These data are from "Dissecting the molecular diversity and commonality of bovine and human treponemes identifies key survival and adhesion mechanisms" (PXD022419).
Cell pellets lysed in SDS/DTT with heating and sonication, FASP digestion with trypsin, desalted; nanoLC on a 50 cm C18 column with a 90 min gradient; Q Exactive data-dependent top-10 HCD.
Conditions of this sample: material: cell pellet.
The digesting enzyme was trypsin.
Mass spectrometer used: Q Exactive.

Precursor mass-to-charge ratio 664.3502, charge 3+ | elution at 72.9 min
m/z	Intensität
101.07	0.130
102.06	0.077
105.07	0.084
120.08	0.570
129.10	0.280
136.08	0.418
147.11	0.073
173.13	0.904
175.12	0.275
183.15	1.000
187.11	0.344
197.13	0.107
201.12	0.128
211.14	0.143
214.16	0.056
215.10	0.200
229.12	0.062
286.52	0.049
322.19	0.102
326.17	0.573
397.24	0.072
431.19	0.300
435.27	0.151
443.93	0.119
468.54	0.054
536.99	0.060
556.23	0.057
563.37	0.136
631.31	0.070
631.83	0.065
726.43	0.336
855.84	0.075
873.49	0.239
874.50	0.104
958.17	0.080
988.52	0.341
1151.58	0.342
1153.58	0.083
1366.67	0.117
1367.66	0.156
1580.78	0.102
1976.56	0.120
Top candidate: SIPIDVSQYDFYKLFR
Assignment confidence: firm, 99%
Also possible: -
Mods: none
Theoretical neutral mass: 1990.0200 Da
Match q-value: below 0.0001
Source protein: Large ribosomal subunit protein bL25 (rplY, A0A0B7GS07)
Position in protein: 39-54
Fragment ions: 175.12: y1 | 322.19: y2 | 435.27: y3 | 563.37: y4 | 726.43: y5 | 873.49: y6 | 988.52: y7 | 1151.58: y8 | 1366.67: y10 | 1580.78: y12 | 201.12: b2 | 631.31: y9-H2O++ | 173.13: a2 | 183.15: IP-CO internal | 187.11: VS internal | 211.14: IP internal | 215.10: DV internal | 229.12: ID internal | 326.17: PID internal | 101.07: imm Q | 120.08: imm F | 136.08: imm Y